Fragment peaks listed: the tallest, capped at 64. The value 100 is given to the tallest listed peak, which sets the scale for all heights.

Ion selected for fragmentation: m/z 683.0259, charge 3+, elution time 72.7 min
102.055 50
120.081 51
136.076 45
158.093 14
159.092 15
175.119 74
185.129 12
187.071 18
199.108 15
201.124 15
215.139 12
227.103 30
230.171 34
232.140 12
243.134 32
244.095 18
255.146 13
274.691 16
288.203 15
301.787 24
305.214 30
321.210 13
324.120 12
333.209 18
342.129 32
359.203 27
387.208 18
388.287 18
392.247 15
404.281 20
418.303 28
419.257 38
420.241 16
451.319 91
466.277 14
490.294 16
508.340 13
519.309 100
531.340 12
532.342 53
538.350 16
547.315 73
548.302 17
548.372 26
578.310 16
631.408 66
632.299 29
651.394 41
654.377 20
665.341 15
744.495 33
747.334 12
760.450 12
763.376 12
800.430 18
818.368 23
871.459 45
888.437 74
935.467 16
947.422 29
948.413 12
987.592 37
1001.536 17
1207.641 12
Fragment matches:
175.12: y1
359.20: y3
632.30: y6
747.33: y7
818.37: y8
947.42: y9
419.26: b1
532.34: b2
631.41: b3
744.50: b4
987.59: b7
158.09: y1-NH3
255.15: y2-NH3
244.10: int AGD
102.06: immonium E
305.21: cleaved tag
Peptide: (+304.21)-NLVLAGDIEADASDSPR (0.99)
Calculated mass: 2046.0554 Da; Explained intensity: 31%; Bonds covered: 11 of 16; Measured neutral mass: 2046.056 Da; Residues whose order the peaks leave open: A5-D7, A12-D14, S15-P16
Likely co-fragmented peptide: (+304.21)-NAGPEDLIATEAM(+15.99)LQR, charge 3, m/z 683.69; its peaks: b2 490.29, b3 547.32, y6 763.38, b6 888.44, y8 935.47

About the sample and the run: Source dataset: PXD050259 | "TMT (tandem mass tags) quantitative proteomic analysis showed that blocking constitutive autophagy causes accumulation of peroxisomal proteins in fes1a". The sample was obtained from Arabidopsis thaliana. The study asks how autophagy contributes to acquired thermotolerance in Arabidopsis lacking the HSP70 co-chaperone FES1a. atg7 and atg7 fes1a seedlings were heat-acclimated, exposed to lethal heat stress and allowed to recover for 24 h, with unstressed seedlings as controls, in three biological replicates. Proteomes were compared by TMT quantitative proteomics. Sample conditions: material: seedlings; medium: MS solid medium. The proteins underwent trypsin digestion. Mass spectrometer: Q Exactive HF. Fragmentation method: HCD.